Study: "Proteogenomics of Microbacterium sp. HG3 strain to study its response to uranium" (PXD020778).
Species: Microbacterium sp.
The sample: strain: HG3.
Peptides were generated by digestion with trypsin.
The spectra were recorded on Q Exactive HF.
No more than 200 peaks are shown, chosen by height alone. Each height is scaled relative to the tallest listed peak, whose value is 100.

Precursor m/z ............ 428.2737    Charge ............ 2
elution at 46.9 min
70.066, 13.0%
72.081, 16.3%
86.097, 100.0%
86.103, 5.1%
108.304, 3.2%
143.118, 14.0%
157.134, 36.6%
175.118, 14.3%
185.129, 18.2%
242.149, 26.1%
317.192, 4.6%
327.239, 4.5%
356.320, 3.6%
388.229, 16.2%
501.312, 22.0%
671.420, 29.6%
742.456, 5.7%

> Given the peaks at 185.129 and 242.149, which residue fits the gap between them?
The two peaks differ by 57.020; this matches glycine (G), residue mass 57.021.

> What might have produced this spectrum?
LAGLLAAAR
Confidence: 0.99

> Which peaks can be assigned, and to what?
ion	m/z
y1	175.118
y3	317.192
y4	388.229
y5	501.312
y7	671.420
y8	742.456
b2	185.129
b3	242.149
a2	157.134
Imm-L/I	86.097

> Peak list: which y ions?
y1, y3, y4, y5, y7 and y8.

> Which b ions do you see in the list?
b2 and b3.